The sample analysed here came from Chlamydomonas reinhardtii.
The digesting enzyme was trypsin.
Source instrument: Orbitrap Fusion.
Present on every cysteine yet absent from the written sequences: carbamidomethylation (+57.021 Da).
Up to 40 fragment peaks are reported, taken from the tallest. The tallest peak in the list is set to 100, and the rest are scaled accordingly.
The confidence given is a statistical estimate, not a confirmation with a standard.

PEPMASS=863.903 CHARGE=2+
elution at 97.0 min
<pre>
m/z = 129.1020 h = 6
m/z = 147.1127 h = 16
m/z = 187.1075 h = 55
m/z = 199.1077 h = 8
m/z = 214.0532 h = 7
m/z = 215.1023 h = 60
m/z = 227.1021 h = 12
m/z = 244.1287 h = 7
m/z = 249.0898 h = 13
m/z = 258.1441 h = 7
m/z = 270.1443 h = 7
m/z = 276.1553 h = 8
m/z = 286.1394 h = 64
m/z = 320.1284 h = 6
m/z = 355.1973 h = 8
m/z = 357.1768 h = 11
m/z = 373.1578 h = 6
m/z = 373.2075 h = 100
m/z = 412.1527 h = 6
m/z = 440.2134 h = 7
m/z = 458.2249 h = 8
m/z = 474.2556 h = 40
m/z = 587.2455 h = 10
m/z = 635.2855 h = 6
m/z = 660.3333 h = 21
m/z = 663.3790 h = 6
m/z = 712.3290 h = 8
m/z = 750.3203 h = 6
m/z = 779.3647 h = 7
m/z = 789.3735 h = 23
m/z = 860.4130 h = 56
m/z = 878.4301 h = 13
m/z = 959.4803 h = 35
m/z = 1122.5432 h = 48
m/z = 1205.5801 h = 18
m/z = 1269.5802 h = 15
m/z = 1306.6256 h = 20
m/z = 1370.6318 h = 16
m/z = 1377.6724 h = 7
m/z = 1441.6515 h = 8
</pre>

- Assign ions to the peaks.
  - y1 +K, 147.1127
- y2 +E, 276.1553
- y3 +P, 373.2075
- y4 +T, 474.2556
- y5 +W, 660.3333
- y6 +E, 789.3735
- y7 +A, 860.4130
- y8 +V, 959.4803
- y9 +Y, 1122.5432
- y10 +M(+15.99), 1269.5802
- y11 +T, 1370.6318
- y12 +A, 1441.6515
- b2 +DV, 215.1023
- b3 +A, 286.1394
- b4 +A, 357.1768
- b5 +T, 458.2249
- y1-H2O, 129.1020
- y3-H2O, 355.1973
- y10-CH4SO, 1205.5801
- y11-CH4SO, 1306.6256
- y12-CH4SO, 1377.6724
- y12-H2O^2+, 712.3290
- b5-H2O, 440.2134
- b6-H2O, 587.2455
- a2, 187.1075
- a3, 258.1441
- int. TP, 199.1077
- int. PE, 227.1021
- int. AAT, 244.1287
- int. TM(+15.99), 249.0898
- int. ATM(+15.99), 320.1284
- int. TM(+15.99)Y, 412.1527

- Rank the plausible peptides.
  DVAATM(+15.99)YVAEWTPEK
Conf.: firm, 99%

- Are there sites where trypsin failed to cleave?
  None were missed.

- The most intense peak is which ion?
  m/z 373.2075, ion y3, the last 3 residues (PEK), charge 1+.